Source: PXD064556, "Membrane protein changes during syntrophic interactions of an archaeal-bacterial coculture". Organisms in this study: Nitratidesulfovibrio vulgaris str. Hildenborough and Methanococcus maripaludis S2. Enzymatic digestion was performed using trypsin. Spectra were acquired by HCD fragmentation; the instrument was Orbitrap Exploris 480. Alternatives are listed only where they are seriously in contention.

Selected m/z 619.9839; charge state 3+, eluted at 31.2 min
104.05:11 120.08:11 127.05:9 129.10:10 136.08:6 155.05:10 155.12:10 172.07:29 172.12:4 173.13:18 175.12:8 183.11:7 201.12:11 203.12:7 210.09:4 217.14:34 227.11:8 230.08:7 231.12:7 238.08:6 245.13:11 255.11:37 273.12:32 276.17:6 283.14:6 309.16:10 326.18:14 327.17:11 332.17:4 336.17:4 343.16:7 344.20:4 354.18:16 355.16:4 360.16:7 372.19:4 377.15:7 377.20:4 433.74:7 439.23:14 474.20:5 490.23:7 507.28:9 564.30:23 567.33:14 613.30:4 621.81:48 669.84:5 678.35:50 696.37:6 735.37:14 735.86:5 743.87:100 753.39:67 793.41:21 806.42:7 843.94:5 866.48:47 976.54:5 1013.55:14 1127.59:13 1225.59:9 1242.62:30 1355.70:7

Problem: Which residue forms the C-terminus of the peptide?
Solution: That is arginine (R).

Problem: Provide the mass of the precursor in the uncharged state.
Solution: 1856.930 Da. Working: subtract the proton mass 1.00728 from the m/z, then multiply by 3.

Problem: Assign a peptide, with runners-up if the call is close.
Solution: GNTVMIDNFLGEKYTR
Assignment confidence: 99%
Competing matches: nothing close

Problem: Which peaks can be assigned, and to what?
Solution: immonium M at 104.05; immonium F at 120.08; immonium Y at 136.08; b2-NH3 at 155.05; b2 at 172.07; TV-CO internal at 173.13; y1 at 175.12; TV-H2O internal at 183.11; TV internal at 201.12; VM-CO internal at 203.12; MI-CO internal at 217.14; DN internal at 230.08; VM internal at 231.12; MI internal at 245.13; b3-H2O at 255.11; b3 at 273.12; y2 at 276.17; TVM internal at 332.17; IDN internal at 343.16; a4 at 344.20; b4-H2O at 354.18; b4-NH3 at 355.16; MID internal at 360.16; b4 at 372.19; DNF internal at 377.15; y6++ at 377.20; y7++ at 433.74; y3 at 439.23; MIDN internal at 474.20; IDNF internal at 490.23; y8++ at 507.28; y9++ at 564.30; y4 at 567.33; y10-NH3++ at 613.30; y10++ at 621.81; y11-NH3++ at 669.84; y11++ at 678.35; y5 at 696.37; y12++ at 743.87; y6 at 753.39; y13++ at 793.41; y14++ at 843.94; y7 at 866.48; y8 at 1013.55; y9 at 1127.59; y10-NH3 at 1225.59; y10 at 1242.62; y11 at 1355.70

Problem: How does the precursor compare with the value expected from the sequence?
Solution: The calculated m/z comes out at 619.9770, for an error of +11.2 ppm.

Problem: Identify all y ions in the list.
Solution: y1, y2, y3, y4, y5, y6, y7, y8, y9, y10, y11, y12, y13 and y14.

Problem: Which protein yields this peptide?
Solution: Large ribosomal subunit protein uL6 (rpl6, Q6LXD7, Methanococcus maripaludis), residues 105 to 120.

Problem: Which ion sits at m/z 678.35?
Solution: Peak at m/z 678.35, assigned y11++: the last 11 residues (IDNFLGEKYTR), charge 2+.